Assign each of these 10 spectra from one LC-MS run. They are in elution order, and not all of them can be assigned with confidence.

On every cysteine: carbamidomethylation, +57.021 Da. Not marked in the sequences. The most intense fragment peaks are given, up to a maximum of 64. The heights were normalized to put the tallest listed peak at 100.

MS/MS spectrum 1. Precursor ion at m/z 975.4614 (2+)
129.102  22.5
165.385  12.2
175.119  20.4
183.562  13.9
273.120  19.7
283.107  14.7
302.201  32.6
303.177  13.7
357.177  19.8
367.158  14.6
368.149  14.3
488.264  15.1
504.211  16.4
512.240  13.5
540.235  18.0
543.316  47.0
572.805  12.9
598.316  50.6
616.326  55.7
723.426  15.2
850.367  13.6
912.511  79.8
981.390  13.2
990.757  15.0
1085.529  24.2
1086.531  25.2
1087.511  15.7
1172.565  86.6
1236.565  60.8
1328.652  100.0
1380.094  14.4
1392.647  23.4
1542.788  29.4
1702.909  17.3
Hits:
1. ASNAGGVGVSGLEM[Oxidation]SQNAQR picked at isotope +1, 0.90
Formula: C76H129N27O31S
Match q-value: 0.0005
Order taken from the database: A1-N3, A4-V7, G8-V9, S10-E13, M14-S15, N17-A18
Ions assigned:
1328.65 → y13-CH4SO
1172.57 → y11-CH4SO
1236.57 → y11
616.33 → y5
1086.53 → y10-CH4SO isotope
1085.53 → y10-CH4SO
1392.65 → y13
175.12 → y1
273.12 → b3
540.24 → b7-NH3
488.26 → y4
303.18 → y2
850.37 → y7

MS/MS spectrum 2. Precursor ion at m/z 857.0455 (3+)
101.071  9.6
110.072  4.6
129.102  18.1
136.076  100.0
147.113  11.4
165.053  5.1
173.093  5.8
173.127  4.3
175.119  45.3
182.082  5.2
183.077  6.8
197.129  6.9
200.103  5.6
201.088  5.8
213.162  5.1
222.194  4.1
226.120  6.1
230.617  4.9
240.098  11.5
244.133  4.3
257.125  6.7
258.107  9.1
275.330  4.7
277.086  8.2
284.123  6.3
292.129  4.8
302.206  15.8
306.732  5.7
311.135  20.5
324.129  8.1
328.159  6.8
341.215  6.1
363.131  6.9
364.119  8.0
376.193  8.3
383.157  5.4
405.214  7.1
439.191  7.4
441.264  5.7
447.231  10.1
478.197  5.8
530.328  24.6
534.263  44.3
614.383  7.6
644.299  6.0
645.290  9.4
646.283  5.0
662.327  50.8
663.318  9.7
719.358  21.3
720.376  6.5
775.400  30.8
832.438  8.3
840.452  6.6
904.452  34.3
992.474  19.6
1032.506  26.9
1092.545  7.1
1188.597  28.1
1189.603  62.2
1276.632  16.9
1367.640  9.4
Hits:
1. EAQQYSETTYDGYQEIQSANSR picked at isotope +1, 0.90
Formula: C107H158N30O44
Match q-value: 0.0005
Order taken from the database: E1-A2, Q3-Y10, D11-Y13, N20-S21
Ions assigned:
136.08 → imm Y
662.33 → y6
175.12 → y1
534.26 → y5
904.45 → y8
775.40 → y7
1032.51 → y9
311.14 → b3-H2O
240.10 → int(QE-H2O)
447.23 → y4
101.07 → imm Q
645.29 → y6-NH3
1367.64 → y12
258.11 → int(QE)
376.19 → y3
439.19 → b4-H2O
328.16 → int(AQQ)
183.08 → b2-H2O
257.13 → int(QQ)
644.30 → y6-H2O
201.09 → b2
173.09 → a2
478.20 → int(GYQE)
200.10 → int(AQ)
292.13 → int(QY)

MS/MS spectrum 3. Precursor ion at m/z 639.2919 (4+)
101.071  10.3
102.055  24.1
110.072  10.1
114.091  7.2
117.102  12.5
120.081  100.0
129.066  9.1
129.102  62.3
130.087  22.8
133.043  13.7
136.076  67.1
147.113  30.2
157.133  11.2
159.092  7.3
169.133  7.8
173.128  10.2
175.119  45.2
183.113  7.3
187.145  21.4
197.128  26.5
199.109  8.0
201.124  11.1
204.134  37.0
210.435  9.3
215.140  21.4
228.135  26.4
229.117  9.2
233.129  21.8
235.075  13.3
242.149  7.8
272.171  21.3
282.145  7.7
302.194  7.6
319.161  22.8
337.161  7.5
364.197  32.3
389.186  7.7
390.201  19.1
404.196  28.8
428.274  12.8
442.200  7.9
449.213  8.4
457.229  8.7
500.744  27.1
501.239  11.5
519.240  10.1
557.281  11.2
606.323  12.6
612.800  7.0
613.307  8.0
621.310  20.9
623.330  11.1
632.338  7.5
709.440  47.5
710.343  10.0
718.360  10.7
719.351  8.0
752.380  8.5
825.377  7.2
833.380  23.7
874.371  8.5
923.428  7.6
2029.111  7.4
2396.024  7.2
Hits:
1. EISHYFDCPYQLSADSPDRPR picked at isotope +1, 0.90
Formula: C111H161N31O37S
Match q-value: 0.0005
Order taken from the database: E1-F6, D7-Y10, A14-D15, S16-D18
Ions assigned:
120.08 → imm F
136.08 → imm Y
175.12 → y1
364.20 → y6^2
500.74 → y9^2
102.06 → a1
215.14 → a2
272.17 → y2
621.31 → y11^2
133.04 → imm C(cam)
428.27 → y3
557.28 → y10^2
623.33 → y5-NH3
101.07 → imm Q
110.07 → imm H
457.23 → y8^2
874.37 → b7-H2O
449.21 → b4-H2O
613.31 → y11-NH3^2 isotope
389.19 → b6^2
825.38 → y7-NH3
612.80 → y11-NH3^2

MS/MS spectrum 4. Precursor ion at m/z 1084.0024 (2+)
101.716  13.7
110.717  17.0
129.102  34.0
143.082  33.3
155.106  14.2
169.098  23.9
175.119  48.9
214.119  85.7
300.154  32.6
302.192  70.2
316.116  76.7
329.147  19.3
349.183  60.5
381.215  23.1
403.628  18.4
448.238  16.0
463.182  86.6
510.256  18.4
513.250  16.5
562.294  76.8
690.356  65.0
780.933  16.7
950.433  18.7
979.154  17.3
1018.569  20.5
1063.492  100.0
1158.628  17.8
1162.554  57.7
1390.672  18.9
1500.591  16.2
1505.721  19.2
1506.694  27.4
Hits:
1. AAALDAM[Oxidation]DDLVNCVQGGVSSR picked at isotope +2, 0.99
Formula: C86H145N27O34S2
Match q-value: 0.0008
Order taken from the database: L4-M7, D9-L10, N12-V14, G16-V18
Ions assigned:
1063.49 → y10
214.12 → b3
562.29 → y6
690.36 → y7
349.18 → y3
1162.55 → y11
175.12 → y1
143.08 → b2
300.15 → int(ALD)
1505.72 → y14
1390.67 → y13

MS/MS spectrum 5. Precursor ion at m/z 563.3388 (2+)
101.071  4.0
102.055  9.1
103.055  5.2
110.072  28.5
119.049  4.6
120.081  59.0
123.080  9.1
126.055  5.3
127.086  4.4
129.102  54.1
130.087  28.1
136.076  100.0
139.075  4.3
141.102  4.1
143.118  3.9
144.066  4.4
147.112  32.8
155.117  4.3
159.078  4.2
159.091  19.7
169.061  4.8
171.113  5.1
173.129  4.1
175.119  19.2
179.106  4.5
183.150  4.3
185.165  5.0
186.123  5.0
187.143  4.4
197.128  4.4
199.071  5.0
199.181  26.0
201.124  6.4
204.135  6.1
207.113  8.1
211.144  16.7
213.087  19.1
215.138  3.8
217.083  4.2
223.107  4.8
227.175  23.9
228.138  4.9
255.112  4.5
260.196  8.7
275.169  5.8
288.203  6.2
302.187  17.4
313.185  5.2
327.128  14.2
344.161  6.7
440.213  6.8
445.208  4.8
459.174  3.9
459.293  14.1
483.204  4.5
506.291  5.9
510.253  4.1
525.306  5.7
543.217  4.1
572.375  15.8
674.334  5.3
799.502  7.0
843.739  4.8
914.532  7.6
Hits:
1. LPDNLLAQIK picked at isotope +1, 0.99
Formula: C51H89N13O15
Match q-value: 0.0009
Order taken from the database: A7-Q8
Ions assigned:
129.10 → y1-H2O
147.11 → y1
130.09 → y1-NH3
211.14 → b2
572.38 → y5
459.29 → y4
260.20 → y2
914.53 → y8
799.50 → y7
440.21 → b4
506.29 → y9^2
183.15 → a2
101.07 → imm Q

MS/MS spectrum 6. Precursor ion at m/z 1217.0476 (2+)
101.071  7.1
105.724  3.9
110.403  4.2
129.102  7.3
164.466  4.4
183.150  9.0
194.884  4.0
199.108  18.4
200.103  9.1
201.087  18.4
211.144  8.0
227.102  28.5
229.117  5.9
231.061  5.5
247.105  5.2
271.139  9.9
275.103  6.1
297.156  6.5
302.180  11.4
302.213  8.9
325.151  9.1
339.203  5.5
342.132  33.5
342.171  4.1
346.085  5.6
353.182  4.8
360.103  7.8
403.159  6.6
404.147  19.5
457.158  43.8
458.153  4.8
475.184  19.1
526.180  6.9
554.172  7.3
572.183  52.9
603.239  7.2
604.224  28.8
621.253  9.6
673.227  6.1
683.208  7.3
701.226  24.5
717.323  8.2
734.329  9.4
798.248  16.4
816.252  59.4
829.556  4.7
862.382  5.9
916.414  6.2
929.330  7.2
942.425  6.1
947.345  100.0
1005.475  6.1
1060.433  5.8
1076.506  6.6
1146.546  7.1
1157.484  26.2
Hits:
1. QYEAEIQAAAAQPLPEDDDEDL picked at isotope +2, 0.90
Formula: C103H155N25O43
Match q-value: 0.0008
Order taken from the database: Q1-E5, P15-L22
Ions assigned:
947.35 → y8
572.18 → int(PEDDD)
457.16 → int(PEDD)
342.13 → int(PED)
604.22 → b5-NH3
1157.48 → y10
701.23 → int(PEDDDE)
404.15 → b3-NH3
475.18 → b4-NH3
271.14 → int(QAA)
621.25 → b5
734.33 → b6
360.10 → int(EDD)
929.33 → y8-H2O
603.24 → b5-H2O
101.07 → a1
1146.55 → b11
403.16 → b3-H2O
297.16 → int(AQP)
916.41 → b8-NH3
275.10 → b2-NH3
862.38 → b7
229.12 → y2-H2O
1060.43 → y9
339.20 → int(QPL)

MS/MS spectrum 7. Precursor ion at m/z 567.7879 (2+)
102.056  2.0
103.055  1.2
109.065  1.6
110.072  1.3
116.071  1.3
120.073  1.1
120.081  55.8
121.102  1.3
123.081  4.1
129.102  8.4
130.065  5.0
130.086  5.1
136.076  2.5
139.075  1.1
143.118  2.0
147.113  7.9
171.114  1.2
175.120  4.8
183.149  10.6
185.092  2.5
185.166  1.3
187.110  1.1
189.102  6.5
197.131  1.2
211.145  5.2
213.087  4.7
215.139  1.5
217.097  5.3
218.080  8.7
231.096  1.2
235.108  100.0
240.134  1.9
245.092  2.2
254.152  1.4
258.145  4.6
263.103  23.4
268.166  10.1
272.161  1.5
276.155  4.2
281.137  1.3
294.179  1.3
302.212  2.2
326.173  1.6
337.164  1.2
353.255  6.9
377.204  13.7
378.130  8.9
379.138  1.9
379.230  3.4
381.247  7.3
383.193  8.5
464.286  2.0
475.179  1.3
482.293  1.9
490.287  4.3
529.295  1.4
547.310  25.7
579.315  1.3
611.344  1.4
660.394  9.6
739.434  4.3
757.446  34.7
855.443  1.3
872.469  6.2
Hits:
1. N[Deamidated]FDPLGLTEK, 0.99
Formula: C51H79N11O18
Precursor error: +0.7 ppm
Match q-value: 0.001
Order taken from the database: N1-F2
Ions assigned:
235.11 → a2
120.08 → imm F
757.45 → y7
547.31 → y5
263.10 → b2
377.20 → y3
183.15 → int(PL-CO)
268.17 → int(PLG)
660.39 → y6
378.13 → b3
383.19 → int(DPLG)
129.10 → y1-H2O
147.11 → y1
381.25 → int(PLGL)
872.47 → y8
211.15 → int(PL)
130.09 → y1-NH3
213.09 → int(DP)
258.15 → y2-H2O
739.43 → y7-H2O
490.29 → y4
276.16 → y2
379.23 → y7^2
185.09 → int(DP-CO)
245.09 → b2-H2O
102.06 → imm E
143.12 → int(LG-CO)
326.17 → int(DPL)
215.14 → int(LT)
272.16 → int(GLT)
611.34 → int(PLGLTE)
254.15 → int(GLT-H2O)
529.30 → y5-H2O
475.18 → b4
855.44 → y8-NH3
231.10 → int(TE)
171.11 → int(LG)

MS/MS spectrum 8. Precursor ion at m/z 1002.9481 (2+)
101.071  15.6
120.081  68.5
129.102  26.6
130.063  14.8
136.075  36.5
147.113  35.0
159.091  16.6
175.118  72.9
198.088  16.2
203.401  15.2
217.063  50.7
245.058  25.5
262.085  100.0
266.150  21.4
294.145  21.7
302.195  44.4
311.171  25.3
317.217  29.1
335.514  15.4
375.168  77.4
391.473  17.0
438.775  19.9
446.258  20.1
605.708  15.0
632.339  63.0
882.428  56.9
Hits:
1. M[Oxidation]NIDTDTQWSYWEGIK picked at isotope +2, 0.90
Formula: C89H127N21O30S
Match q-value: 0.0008
Order taken from the database: M1-N2, D4-W9, S10-Y11, G14-I15
Ions assigned:
262.09 → b2
375.17 → b3
632.34 → y5
882.43 → y7
136.08 → imm Y
147.11 → y1
317.22 → y3
129.10 → y1-H2O
245.06 → b2-NH3
311.17 → b3-CH4SO
446.26 → y4
159.09 → imm W
198.09 → b2-CH4SO
101.07 → imm Q

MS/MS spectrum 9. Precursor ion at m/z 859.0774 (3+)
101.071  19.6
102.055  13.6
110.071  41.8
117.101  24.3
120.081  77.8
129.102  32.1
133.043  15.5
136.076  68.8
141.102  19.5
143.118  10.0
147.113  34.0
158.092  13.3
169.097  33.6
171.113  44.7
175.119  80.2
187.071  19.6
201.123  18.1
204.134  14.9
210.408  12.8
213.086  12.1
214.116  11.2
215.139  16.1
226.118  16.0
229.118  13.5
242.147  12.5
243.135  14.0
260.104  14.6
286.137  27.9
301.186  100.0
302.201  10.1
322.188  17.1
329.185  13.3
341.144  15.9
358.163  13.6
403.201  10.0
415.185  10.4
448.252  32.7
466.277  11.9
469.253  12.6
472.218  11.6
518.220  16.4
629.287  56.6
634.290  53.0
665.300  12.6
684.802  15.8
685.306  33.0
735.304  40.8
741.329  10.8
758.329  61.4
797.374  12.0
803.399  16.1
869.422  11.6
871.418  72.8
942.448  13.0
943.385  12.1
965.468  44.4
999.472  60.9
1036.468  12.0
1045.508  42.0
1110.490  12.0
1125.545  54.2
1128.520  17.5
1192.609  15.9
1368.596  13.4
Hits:
1. TPQDFEVHGLEDIQPAYADFPGK picked at isotope +1, 0.90
Formula: C117H168N28O38
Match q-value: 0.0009
Order taken from the database: T1-D12, I13-Q14, P15-A16, Y17-D19
Ions assigned:
301.19 → y3
120.08 → imm F
136.08 → imm Y
171.11 → a2
965.47 → y9
110.07 → imm H
147.11 → y1
685.31 → b12^2 isotope
448.25 → y4
129.10 → y1-H2O
101.07 → imm Q
1128.52 → b20-H2O^2
518.22 → int(PAYAD)
341.14 → int(PQD)
684.80 → b12^2
204.13 → y2
102.06 → imm E
1368.60 → b12
797.37 → y7

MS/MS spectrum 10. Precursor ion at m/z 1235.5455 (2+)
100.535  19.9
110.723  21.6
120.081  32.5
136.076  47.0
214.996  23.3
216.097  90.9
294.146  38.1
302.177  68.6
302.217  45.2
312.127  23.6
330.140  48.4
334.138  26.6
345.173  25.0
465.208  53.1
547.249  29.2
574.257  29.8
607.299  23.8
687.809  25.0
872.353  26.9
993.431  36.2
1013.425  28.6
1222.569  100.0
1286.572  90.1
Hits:
1. NTGGYVGDVGFDPLGFSDNFDM[Oxidation]K picked at isotope +2, 0.60
Ions assigned:
1222.57 → y11-CH4SO
216.10 → b2
1286.57 → y11
330.14 → b4
136.08 → imm Y
294.15 → y2
120.08 → imm F
574.26 → b6-H2O
872.35 → y7
312.13 → b4-H2O

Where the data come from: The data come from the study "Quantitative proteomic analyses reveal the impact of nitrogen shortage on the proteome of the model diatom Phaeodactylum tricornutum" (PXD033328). The sample derives from Phaeodactylum tricornutum. The sample: strain: Pt1 CCMP2561; material: cells; time: 7 days. The digestion used trypsin. Acquired on Q Exactive HF with HCD.